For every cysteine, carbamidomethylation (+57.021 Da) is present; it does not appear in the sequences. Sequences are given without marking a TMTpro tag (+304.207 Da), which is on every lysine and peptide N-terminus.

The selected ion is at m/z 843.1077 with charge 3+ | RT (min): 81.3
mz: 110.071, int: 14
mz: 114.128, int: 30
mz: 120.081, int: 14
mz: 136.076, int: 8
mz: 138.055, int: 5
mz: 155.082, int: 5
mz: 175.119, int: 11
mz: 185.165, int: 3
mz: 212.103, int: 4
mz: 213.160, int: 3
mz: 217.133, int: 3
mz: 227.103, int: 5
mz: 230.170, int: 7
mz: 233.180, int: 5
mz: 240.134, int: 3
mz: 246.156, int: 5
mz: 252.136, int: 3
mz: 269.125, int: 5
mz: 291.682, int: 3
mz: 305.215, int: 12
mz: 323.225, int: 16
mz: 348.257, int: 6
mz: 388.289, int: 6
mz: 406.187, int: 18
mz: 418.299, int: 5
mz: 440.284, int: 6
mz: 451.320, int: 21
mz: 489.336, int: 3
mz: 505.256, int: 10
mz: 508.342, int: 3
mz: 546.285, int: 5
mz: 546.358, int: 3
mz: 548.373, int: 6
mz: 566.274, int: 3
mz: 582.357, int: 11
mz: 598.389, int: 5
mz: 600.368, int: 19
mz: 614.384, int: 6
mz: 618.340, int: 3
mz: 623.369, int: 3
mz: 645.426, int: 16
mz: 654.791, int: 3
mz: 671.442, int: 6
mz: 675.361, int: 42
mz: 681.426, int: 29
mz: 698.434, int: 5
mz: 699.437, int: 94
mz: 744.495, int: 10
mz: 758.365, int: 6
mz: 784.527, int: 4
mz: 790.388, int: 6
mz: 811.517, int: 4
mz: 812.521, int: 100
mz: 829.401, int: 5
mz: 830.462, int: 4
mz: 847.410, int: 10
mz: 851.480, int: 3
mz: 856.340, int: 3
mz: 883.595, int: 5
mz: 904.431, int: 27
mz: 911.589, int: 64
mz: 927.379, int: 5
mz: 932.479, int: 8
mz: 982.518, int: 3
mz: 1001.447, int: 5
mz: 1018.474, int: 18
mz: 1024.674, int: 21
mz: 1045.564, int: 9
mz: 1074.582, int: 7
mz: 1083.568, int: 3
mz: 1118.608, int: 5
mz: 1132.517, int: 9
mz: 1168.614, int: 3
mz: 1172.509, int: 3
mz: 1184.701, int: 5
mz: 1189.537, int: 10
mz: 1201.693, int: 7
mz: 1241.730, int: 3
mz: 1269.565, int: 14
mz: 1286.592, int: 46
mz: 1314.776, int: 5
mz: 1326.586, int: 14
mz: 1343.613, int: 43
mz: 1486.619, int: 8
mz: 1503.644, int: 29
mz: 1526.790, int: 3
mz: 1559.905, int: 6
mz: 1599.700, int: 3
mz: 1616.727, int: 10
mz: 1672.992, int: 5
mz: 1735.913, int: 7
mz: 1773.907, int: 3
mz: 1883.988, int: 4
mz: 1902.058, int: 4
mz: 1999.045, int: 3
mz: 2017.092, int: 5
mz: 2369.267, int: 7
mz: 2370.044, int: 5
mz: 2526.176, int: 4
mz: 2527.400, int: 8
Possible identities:
  PPTVLVICGPGNNGGDGLVCAR - 0.99
Modified residues: only the fixed ones
Molecular formula: C101[13C]7H180N30[15N]2O33S2
Mass error: +0.2 ppm
Share of listed intensity explained: 67%
Measured neutral mass: 2526.301 Da
Residues whose order the peaks leave open: P1-T3
Fragment annotation:
- 175.119: y1
- 246.156: y2
- 406.187: y3
- 505.256: y4
- 618.340: y5
- 675.361: y6
- 790.388: y7
- 847.410: y8
- 904.431: y9
- 1018.474: y10
- 1132.517: y11
- 1189.537: y12
- 1286.592: y13
- 1343.613: y14
- 1503.644: y15
- 1616.727: y16
- 600.368: b3
- 699.437: b4
- 812.521: b5
- 911.589: b6
- 1024.674: b7
- 1184.701: b8
- 1241.730: b9
- 829.401: y8-18
- 1001.447: y10-17
- 1172.509: y12-17
- 1269.565: y13-17
- 1326.586: y14-17
- 1486.619: y15-17
- 1599.700: y16-17
- 582.357: b3-18
- 681.426: b4-18
- 671.442: a4
- 784.527: a5
- 883.595: a6
- 155.082: internal-GP
- 185.165: internal-VL-28
- 212.103: internal-GPG
- 213.160: internal-VL
- 269.125: internal-PGN
- 305.215: tag ion

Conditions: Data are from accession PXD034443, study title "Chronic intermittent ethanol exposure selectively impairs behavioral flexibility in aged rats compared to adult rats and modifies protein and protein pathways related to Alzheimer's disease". The sample derives from Rattus norvegicus. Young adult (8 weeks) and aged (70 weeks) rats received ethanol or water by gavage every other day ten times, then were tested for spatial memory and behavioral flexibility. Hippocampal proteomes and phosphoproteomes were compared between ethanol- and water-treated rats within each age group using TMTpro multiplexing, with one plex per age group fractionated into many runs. Sample details: material: hippocampus; time: aged (70 weeks old at start); tmt mix: ethanol gavage and water gavage rats; fraction: 10. The peptides come from proteins digested with trypsin. The spectra were recorded on Q Exactive HF.